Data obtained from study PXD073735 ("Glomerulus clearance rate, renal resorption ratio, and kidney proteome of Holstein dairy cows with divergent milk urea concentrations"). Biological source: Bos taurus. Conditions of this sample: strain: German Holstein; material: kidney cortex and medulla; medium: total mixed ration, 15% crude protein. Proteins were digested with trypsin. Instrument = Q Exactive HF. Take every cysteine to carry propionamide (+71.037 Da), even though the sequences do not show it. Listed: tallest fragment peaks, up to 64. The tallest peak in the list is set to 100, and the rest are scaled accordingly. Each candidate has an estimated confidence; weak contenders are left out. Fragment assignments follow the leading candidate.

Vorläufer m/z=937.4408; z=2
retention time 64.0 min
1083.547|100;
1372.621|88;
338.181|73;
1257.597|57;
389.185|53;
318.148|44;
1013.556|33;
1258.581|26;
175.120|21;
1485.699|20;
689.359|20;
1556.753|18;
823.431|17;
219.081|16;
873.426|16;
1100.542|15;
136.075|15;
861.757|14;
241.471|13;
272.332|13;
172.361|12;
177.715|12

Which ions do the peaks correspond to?
m/z 136.08: immonium Y
m/z 175.12: y1
m/z 219.08: int. M[+15.9949]A
m/z 318.15: b3
m/z 338.18: y2
m/z 389.19: b4
m/z 823.43: y7
m/z 1083.55: y9
m/z 1257.60: y10
m/z 1372.62: y11
m/z 1485.70: y12
m/z 1556.75: y13

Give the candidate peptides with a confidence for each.
GLM[+15.9949]AIDCPYTGIVDYR [99%]

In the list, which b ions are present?
b3 and b4.

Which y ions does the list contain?
y1, y2, y7, y9, y10, y11, y12 and y13.

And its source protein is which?
L-2-hydroxyglutarate dehydrogenase, mitochondrial (L2HGDH, A7MBI3), residues 181 to 196.

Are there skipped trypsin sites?
It has none.